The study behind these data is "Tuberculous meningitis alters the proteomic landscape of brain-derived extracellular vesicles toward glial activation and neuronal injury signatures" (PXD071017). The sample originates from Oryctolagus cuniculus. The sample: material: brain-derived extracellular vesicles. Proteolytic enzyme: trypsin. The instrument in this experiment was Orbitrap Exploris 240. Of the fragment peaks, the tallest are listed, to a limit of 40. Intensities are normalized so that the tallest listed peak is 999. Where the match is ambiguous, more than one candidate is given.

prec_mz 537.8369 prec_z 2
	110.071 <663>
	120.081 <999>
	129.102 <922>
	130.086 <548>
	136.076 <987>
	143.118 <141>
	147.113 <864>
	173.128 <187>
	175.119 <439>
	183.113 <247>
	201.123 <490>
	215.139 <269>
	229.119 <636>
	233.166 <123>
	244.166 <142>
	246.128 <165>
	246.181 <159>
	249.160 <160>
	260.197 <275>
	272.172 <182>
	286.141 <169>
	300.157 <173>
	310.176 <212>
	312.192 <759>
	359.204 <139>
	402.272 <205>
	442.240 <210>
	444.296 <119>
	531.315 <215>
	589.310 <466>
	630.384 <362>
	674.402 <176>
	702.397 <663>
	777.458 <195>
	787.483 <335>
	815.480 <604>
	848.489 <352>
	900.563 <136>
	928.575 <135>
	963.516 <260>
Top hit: ARVDFILLK, probability 0.98
Mods: none | Calculated monoisotopic mass: 1073.6597 Da | Source protein: Tenascin-R (TNR, G1TEG5) | Species: Oryctolagus cuniculus | Residues whose order the peaks leave open: A1-D4
Peaks accounted for: 120.081 (Imm-F), 129.102 (y1-H2O), 130.086 (y1-NH3), 147.113 (y1), 260.197 (y2), 442.240 (b4), 589.310 (b5), 674.402 (a6), 702.397 (b6), 787.483 (a7), 815.480 (b7)